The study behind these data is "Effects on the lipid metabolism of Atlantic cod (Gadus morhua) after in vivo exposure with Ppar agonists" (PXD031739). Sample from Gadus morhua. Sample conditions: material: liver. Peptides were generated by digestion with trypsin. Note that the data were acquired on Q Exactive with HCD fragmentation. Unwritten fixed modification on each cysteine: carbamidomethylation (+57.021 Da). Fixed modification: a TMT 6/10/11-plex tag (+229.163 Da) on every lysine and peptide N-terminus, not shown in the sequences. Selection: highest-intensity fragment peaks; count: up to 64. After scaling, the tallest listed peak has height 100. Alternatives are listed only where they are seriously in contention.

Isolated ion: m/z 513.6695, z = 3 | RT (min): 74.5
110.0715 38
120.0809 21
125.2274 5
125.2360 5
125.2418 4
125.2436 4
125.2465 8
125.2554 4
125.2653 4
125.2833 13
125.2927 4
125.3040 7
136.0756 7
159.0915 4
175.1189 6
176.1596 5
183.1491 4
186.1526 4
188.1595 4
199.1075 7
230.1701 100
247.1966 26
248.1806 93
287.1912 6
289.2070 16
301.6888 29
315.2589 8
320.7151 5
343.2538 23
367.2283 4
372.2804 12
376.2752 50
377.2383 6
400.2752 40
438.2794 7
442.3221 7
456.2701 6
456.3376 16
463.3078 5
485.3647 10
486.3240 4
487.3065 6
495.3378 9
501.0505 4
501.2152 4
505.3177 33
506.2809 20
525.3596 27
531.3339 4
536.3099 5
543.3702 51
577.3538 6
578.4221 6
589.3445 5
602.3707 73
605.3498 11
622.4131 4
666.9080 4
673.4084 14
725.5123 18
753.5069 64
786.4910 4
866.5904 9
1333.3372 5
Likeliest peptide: LLSPILAPEK
Estimated confidence: near certain
Mods: only the fixed ones
Elemental formula: C67[13C]8H129N13[15N]2O18
Calculated monoisotopic mass: 1537.9849 Da
Error: +1.1 ppm
Cleavages seen: 8 of 9
Protein match: Fumarylacetoacetate hydrolase domain containing 2A (fahd2a, A0A8C4ZH20)
Location: 103-112
Order taken from the database: P4-I5
Fragment matches: 230.1701 is intact tag, 301.6888 is y3²⁺, 315.2589 is a1, 343.2538 is b1, 376.2752 is y1, 456.3376 is b2, 487.3065 is y2-H2O, 505.3177 is y2, 525.3596 is b3-H2O, 543.3702 is b3, 602.3707 is y3, 622.4131 is b4-H2O, 673.4084 is y4, 725.5123 is a5, 753.5069 is b5, 786.4910 is y5, 866.5904 is b6